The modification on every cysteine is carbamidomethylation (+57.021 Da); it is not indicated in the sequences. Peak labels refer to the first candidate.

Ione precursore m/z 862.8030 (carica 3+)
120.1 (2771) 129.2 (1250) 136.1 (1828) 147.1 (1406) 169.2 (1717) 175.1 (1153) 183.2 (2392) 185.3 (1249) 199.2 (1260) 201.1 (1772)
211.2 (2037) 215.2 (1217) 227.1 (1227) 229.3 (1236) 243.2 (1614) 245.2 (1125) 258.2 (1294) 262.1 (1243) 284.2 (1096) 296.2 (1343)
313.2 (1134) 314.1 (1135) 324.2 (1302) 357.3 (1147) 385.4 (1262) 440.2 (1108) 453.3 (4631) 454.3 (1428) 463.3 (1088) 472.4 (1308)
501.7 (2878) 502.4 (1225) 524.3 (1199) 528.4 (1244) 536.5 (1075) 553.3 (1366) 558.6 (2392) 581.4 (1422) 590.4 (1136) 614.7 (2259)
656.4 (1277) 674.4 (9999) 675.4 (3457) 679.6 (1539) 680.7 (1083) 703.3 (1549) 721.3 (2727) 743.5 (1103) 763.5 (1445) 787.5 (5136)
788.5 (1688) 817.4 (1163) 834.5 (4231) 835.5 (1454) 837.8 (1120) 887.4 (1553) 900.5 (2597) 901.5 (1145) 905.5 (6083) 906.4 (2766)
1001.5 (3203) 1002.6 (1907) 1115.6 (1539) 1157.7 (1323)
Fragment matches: y1 +K at 147.1 | y5 at 463.3 | y7 +PN at 674.4 | y8 +L at 787.5 | y9 +L at 900.5 | y10 +T at 1001.5 | y12 +GV at 1157.7 | y14++ +EA at 679.6 | b9++ at 502.4 | y2-NH3 at 201.1 | y3-NH3 at 258.2 | y7-H2O at 656.4 | b7-H2O at 817.4 | y7 M+1 at 675.4 | y8 M+1 at 788.5 | y9 M+1 at 901.5 | y10 M+1 at 1002.6
Suggested sequence: [Carbamyl]-QHNDAILAPLIEAGVTLLPNTSGAK (70%)

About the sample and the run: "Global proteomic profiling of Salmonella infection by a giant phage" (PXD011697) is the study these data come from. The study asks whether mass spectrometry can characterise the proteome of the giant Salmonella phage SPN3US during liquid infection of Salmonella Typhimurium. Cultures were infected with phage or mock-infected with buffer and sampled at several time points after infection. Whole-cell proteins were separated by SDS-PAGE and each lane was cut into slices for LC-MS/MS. Experimental condition: organism: Salmonella enterica serovar Typhimurium; material: cells; medium: M9CA medium with glucose. The proteins were cleaved with trypsin. The experiment used Orbitrap Fusion Lumos as its mass spectrometer. Low-resolution MS/MS; allow 0.5 m/z on fragment masses.